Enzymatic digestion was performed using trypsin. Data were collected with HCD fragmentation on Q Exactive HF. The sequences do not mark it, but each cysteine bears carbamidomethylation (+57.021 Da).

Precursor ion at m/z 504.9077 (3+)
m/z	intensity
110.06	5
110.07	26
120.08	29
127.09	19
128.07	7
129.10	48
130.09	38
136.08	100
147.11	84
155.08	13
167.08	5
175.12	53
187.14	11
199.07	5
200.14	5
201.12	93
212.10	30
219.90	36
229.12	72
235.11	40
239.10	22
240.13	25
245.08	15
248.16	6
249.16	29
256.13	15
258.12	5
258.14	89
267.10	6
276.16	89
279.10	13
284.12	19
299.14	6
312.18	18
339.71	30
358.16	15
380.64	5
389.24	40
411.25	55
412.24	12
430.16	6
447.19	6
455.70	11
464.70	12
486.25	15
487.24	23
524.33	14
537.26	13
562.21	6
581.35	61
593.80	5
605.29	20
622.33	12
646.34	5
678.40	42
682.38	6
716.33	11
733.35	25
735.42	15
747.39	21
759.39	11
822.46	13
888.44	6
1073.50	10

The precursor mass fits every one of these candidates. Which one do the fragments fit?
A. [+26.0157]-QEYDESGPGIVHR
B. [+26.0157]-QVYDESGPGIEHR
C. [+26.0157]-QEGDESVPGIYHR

The answer is A, [+26.0157]-QEYDESGPGIVHR. Ion types: b and y; matched: 13 for A, 3 for B and 4 for C.

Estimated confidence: 0.90
Peak labels: imm. H (110.07), a1 (127.09), imm. Y (136.08), b1 (155.08), y1 (175.12), internal-GPG (212.10), a2 (256.13), b2-NH3 (267.10), b2 (284.12), y2 (312.18), y6(2+) (339.71), y3 (411.25), b3-NH3 (430.16), b3 (447.19), y4 (524.33), b4 (562.21), y5 (581.35), y6 (678.40), y7 (735.42), y8 (822.46)